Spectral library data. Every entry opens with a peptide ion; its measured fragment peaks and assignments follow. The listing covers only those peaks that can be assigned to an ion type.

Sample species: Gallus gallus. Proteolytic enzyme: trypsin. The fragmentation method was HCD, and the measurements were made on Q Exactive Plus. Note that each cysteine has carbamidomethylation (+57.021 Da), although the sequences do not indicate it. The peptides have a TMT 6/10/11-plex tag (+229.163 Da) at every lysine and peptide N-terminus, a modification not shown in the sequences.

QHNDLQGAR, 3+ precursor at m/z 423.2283
101.0712	14 "imm. Q"
110.0714	100 "imm. H"
112.0869	14 "imm. R-NH3"
158.0920	30 "y1-NH3"
175.1186	57 "y1"
230.0761	10 "internal ND"
230.1693	31 "whole tag"
248.1474	31 "b2 2+"
286.1491	12 "y3-NH3"
303.1774	44 "y3"
305.1684	54 "b3 2+"
330.2336	23 "a1"
353.6719	8 "b4-H2O 2+"
354.1691	62 "b4-NH3 2+"
358.2278	77 "b1"
362.6815	92 "b4 2+"
413.2244	7 "y4-H2O"
414.2063	25 "y4-NH3"
431.2351	53 "y4"
467.2905	12 "a2"
495.2861	44 "b2"
544.3180	44 "y5"
609.3260	7 "b3"
659.3452	21 "y6"
707.3301	7 "b4-NH3"
724.3504	15 "b4"
773.3845	14 "y7"
Probability correct: 0.99

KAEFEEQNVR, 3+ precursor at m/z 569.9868
112.0872	16 "imm. R-NH3"
158.0921	18 "y1-NH3"
175.1187	100 "y1"
230.1694	36 "whole tag"
394.2561	59 "b3 2+"
467.7921	19 "b4 2+"
516.2872	27 "y4"
532.3131	63 "b5 2+"
564.3140	22 "prec-NH3 3+"
596.8330	82 "b6 2+"
645.3313	25 "y5"
660.8639	62 "b7 2+"
717.8832	63 "b8 2+"
774.3735	16 "y6"
921.4385	23 "y7"
1121.5243	29 "y9"
Probability correct: 0.99

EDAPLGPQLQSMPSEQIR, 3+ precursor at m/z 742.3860
101.0712	13 "imm. Q"
155.0812	12 "internal GP"
175.1187	14 "y1"
226.1181	48 "internal PQ"
230.1698	11 "whole tag"
283.1391	23 "internal GPQ"
339.2027	6 "internal PQL"
365.1967	8 "y6 2+"
416.2604	9 "y3"
442.1919	11 "internal PSEQ"
474.2387	28 "b2"
545.2755	51 "b3"
632.3364	7 "y5"
642.3265	18 "b4"
712.3607	8 "y6-NH3"
727.4188	16 "a5"
729.3870	87 "y6"
755.4122	64 "b5"
812.4331	100 "b6"
860.4265	21 "y7"
947.4584	53 "y8"
1037.5447	27 "b8"
1058.4935	12 "y9-NH3"
1075.5179	30 "y9"
1150.6349	5 "b9"
1188.5988	14 "y10"
Probability correct: 0.98

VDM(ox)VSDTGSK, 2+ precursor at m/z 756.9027
230.1696	11 "whole tag"
301.2432	5 "a1"
329.2380	4 "b1"
376.2744	3 "y1"
416.2706	3 "a2"
444.2643	10 "b2"
463.3060	1 "y2"
520.3288	3 "y3"
527.3004	1 "b3-CH4SO"
591.2986	1 "b3"
621.3760	10 "y4"
626.3707	2 "b4-CH4SO"
724.9016	100 "prec-CH4SO 2+"
736.4044	2 "y5"
747.8937	2 "prec-H2O 2+"
823.4331	5 "y6"
828.4277	6 "b6-CH4SO"
892.4294	2 "b6"
922.5026	2 "y7"
1005.5396	5 "y8-CH4SO"
1069.5311	1 "y8"
1120.5668	4 "y9-CH4SO"
Probability correct: 0.99

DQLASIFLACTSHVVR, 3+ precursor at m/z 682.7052
110.0714	17 "imm. H"
120.0807	100 "imm. F"
175.1185	20 "y1"
230.1694	19 "whole tag"
233.1644	13 "internal IF-CO"
237.1327	5 "internal HV"
261.1596	7 "internal IF"
274.1869	8 "y2"
345.1951	5 "b1"
373.2524	8 "y3"
429.7165	5 "y7 2+"
465.2345	8 "y8 2+"
473.2548	27 "b2"
510.3131	9 "y4"
558.3421	5 "a3"
586.3374	29 "b3"
597.3456	18 "y5"
657.3755	34 "b4"
698.3917	23 "y6"
716.4091	5 "a5"
726.3971	53 "b5-H2O"
744.4068	82 "b5"
829.4920	11 "a6"
839.4796	19 "b6-H2O"
840.4716	6 "b6-NH3"
857.4911	54 "b6"
858.4155	46 "y7"
929.4586	71 "y8"
1004.5598	29 "b7"
1042.5431	31 "y9"
1189.6128	19 "y10"
Probability correct: 0.99

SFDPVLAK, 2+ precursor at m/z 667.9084
120.0810	5 "imm. F"
169.1335	2 "internal PV-CO"
197.1285	4 "internal PV"
230.1697	50 "whole tag"
289.2067	5 "a1"
317.2014	16 "b1"
376.2750	32 "y1"
436.2726	6 "y6 2+"
447.3119	20 "y2"
464.2672	9 "b2"
560.3967	18 "y3"
579.2960	100 "b3"
658.8986	5 "prec-H2O 2+"
676.3458	4 "b4"
747.4243	5 "a5"
756.5158	76 "y5"
775.4186	10 "b5"
871.5397	6 "y6"
888.4996	11 "b6"
959.5355	6 "b7"
1018.6146	4 "y7"
Probability correct: 0.99